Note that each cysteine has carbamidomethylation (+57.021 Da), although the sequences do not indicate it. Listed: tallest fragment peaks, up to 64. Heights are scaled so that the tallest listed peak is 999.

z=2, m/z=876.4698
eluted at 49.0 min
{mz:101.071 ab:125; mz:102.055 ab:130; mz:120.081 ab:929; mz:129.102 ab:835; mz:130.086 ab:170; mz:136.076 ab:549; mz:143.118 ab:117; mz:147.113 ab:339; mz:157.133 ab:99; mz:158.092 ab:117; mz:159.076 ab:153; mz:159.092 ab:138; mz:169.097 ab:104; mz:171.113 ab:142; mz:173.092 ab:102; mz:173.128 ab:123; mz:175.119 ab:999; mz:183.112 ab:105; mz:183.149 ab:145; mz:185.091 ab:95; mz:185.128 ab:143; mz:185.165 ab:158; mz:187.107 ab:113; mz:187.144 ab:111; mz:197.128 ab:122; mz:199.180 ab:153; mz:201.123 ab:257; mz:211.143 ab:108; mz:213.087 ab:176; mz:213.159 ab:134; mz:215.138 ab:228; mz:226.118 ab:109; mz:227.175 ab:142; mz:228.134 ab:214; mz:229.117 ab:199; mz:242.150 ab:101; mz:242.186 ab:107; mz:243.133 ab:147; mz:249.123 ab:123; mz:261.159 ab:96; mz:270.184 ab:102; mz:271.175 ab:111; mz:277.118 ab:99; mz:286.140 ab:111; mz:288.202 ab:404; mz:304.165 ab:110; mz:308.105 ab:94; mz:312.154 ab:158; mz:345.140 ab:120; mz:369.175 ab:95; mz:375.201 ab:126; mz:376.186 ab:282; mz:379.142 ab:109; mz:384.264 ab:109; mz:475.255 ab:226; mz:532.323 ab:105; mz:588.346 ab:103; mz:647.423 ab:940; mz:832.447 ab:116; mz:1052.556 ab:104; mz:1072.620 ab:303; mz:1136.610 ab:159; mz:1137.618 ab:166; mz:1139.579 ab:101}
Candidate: LKLEESYDLEPFLR (likely) or KLLEESYDLEPFLR (unlikely)
The order of two neighbouring residues is in doubt.
What each peak is (best match):
immonium E: 102.055
immonium F: 120.081
immonium Y: 136.076
y1-NH3: 158.092
y1: 175.119
b2: 242.186
y2-NH3: 271.175
y2: 288.202
y4: 532.323
y9: 1139.579

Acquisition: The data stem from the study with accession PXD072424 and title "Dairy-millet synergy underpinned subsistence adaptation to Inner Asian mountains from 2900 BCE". Sample details: organism: Homo sapiens; material: dental calculus; extract: EDTA demineralization, FASP tryptic digest. Proteins were digested with trypsin. Instrument: Q Exactive HF.